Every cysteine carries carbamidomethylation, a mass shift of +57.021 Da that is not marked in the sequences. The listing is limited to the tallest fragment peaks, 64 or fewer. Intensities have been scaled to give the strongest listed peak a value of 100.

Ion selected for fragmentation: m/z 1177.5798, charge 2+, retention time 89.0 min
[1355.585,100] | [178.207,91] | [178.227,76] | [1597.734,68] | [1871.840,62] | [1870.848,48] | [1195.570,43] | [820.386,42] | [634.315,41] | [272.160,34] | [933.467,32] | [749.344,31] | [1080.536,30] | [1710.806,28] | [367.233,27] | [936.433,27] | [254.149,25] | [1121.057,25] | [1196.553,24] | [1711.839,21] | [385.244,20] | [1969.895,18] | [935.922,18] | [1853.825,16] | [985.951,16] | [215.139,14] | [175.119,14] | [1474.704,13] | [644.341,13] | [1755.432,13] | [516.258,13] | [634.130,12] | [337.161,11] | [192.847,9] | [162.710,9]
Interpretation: GITLVCLK(gg)CDFLADSSGLDR 99%
Mods: a diglycine remnant of ubiquitin on K8 | Monoisotopic mass: 2353.1406 Da | Precursor error: +1.9 ppm | Source protein: Zinc finger protein 280C (ZNF280C, Q8ND82) | Position in protein: 682-701 | Organism: Homo sapiens | Residues the ladder does not order: G1-T3, S15-D19
Marked peaks: 175.12 [y(1)] | 215.14 [internal IT] | 254.15 [b(3)-H2O] | 272.16 [b(3)] | 367.23 [b(4)-H2O] | 385.24 [b(4)] | 516.26 [internal CLK(gg)] | 634.32 [y(6)] | 644.34 [b(6)] | 749.34 [y(7)] | 820.39 [y(8)] | 933.47 [y(9)] | 935.92 [y(15)++] | 1080.54 [y(10)] | 1195.57 [y(11)] | 1355.59 [y(12)] | 1597.73 [y(13)] | 1710.81 [y(14)] | 1853.83 [y(15)-NH3] | 1870.85 [y(15)] | 1871.84 [y(15) isotope] | 1969.90 [y(16)]

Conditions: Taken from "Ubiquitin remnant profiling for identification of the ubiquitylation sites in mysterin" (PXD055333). The analysed material came from Homo sapiens. The sample: strain: HEK293T; material: cells; genotype: mysterin RING finger mutant (H4014N) overexpression; extract: K-ε-GG ubiquitin remnant peptide enrichment. Proteolysis: trypsin. Spectra from Orbitrap Fusion Lumos, fragmentation method HCD.